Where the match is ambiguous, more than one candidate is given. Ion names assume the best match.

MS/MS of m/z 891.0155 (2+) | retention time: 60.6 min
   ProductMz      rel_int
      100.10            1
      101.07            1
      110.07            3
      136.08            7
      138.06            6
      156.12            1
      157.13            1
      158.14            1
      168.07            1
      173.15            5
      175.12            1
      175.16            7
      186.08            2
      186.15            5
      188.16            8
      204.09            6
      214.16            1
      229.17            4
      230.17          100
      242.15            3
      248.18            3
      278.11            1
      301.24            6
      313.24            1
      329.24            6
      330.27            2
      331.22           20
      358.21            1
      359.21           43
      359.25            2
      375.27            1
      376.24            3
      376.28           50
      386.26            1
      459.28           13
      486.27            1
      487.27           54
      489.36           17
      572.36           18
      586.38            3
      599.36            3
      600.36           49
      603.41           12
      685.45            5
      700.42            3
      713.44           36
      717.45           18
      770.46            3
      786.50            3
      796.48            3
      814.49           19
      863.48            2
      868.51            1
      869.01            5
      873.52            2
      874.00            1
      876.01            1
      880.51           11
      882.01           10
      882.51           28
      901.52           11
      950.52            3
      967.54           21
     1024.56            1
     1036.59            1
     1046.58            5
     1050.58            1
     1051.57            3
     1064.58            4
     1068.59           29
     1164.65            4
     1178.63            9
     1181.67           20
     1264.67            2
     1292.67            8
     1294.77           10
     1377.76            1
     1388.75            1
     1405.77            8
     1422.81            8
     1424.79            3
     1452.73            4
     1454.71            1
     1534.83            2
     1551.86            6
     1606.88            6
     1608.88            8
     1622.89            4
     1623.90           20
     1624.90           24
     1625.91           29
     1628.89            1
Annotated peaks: 376.28: y1 | 489.36: y2 | 603.41: y3 | 717.45: y4 | 880.51: y5 | 967.54: y6 | 1068.59: y7 | 1181.67: y8 | 1422.81: y10 | 359.21: b1 | 487.27: b2 | 600.36: b3 | 713.44: b4 | 814.49: b5 | 901.52: b6 | 1064.58: b7 | 1178.63: b8 | 1292.67: b9 | 1405.77: b10 | 359.25: y1-NH3 | 586.38: y3-NH3 | 700.42: y4-NH3 | 863.48: y5-NH3 | 950.52: y6-NH3 | 1050.58: y7-H2O | 1051.57: y7-NH3 | 1164.65: y8-NH3 | 796.48: b5-H2O | 1046.58: b7-H2O | 331.22: a1 | 459.28: a2 | 572.36: a3 | 685.45: a4 | 786.50: a5 | 1036.59: a7 | 1377.76: a10 | 882.01: precursor-H2O++ | 882.51: precursor-NH3++ | 214.16: int QL-CO | 242.15: int QL | 278.11: int YN | 101.07: immonium Q | 136.08: immonium Y | 230.17: intact tag
Likeliest peptide: (tmt)-EQLLTSYNNLK(tmt) 99%
Molecular formula: C74[13C]8H135N17[15N]2O24; Calculated monoisotopic mass: 1780.0136 Da; Error: +1.6 ppm; Matched intensity: 75%; Backbone bonds with an ion: 10 of 10; Residues whose order the peaks leave open: none

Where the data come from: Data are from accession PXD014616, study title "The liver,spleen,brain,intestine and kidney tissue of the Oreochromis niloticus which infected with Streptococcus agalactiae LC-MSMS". Sampled organism(s): Oreochromis niloticus niloticus. Experimental condition: fraction: 5. Digest: trypsin. The fragmentation method was HCD, and the measurements were made on Q Exactive.